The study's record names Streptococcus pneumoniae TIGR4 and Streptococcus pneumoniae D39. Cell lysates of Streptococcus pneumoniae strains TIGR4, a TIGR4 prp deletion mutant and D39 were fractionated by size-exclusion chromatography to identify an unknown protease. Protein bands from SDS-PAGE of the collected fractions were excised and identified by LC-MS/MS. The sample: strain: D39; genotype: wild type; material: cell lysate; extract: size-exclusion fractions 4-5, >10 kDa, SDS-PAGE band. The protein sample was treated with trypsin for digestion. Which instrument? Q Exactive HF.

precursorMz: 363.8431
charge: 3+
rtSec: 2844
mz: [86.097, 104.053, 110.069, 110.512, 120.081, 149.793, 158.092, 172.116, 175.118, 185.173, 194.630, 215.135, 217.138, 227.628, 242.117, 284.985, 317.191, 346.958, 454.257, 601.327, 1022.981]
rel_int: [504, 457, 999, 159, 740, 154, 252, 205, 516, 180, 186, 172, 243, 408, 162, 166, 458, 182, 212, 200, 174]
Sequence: MLEDFHAAR
Chance of being right: 0.99
Formula: C47H72N14O14S; Share of listed intensity explained: 74%; Backbone bonds with an ion: 4 of 8; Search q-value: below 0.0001; Protein: UPF0371 protein SPD_0310 (SPD_0310, Q04MC1); Position in protein: 38-46; Organism: Streptococcus pneumoniae; Precursor neutral mass: 1088.507 Da; Residues whose order the peaks leave open: M1-D4
Assigned peaks:
175.118,y1 +R
317.191,y3 +AA
454.257,y4 +H
227.628,y4^2
601.327,y5 +F
158.092,y1-NH3
217.138,a2
86.097,immonium L/I
104.053,immonium M
110.069,immonium H
120.081,immonium F